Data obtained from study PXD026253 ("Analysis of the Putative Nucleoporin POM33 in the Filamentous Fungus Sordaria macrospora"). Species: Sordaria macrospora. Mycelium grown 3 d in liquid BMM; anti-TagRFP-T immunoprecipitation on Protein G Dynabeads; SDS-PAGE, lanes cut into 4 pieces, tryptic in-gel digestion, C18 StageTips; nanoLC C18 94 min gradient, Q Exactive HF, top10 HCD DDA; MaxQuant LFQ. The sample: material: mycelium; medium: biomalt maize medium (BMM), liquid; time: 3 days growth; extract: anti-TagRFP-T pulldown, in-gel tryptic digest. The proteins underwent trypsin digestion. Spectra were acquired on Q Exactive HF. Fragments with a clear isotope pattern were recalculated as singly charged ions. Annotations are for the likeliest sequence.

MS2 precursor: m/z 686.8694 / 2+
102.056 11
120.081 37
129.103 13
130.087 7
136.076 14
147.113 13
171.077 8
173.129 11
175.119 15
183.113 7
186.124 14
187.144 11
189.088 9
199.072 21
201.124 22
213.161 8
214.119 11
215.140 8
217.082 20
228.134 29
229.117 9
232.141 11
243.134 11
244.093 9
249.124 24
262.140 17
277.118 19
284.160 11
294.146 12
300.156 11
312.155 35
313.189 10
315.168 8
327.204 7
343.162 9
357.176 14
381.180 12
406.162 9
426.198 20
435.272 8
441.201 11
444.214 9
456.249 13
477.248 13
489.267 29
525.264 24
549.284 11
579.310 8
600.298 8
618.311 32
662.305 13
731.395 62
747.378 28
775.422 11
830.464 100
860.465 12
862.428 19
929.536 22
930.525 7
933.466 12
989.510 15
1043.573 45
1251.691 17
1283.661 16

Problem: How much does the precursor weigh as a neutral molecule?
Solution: Neutral mass: 1371.724 Da; formula: (m/z − 1.00728) × 2.

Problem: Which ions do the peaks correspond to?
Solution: 147.113 = y(1), 262.140 = y(2), 489.267 = y(4), 618.311 = y(5), 731.395 = y(6), 830.464 = y(7), 929.536 = y(8), 1043.573 = y(9), 217.082 = b(2), 444.214 = b(4), 129.103 = y(1)-H2O, 130.087 = y(1)-NH3, 600.298 = y(5)-H2O, 199.072 = b(2)-H2O, 312.155 = b(3)-H2O, 426.198 = b(4)-H2O, 525.264 = b(5)-H2O, 102.056 = a(1), 189.088 = a(2), 173.129 = int. SI-CO, 183.113 = int. SI-H2O, 186.124 = int. NV-CO, 201.124 = int. SI, 213.161 = int. VI, 214.119 = int. NV, 215.140 = int. IE-CO, 228.134 = int. IN, 229.117 = int. ID, 243.134 = int. IE, 244.093 = int. EN, 313.189 = int. NVV, 315.168 = int. SIN, 327.204 = int. INV, 343.162 = int. NID, 357.176 = int. IEN, 456.249 = int. VIEN

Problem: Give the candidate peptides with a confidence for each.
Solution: ESINVVIENIDK [0.99]

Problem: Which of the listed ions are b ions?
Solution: b2 and b4.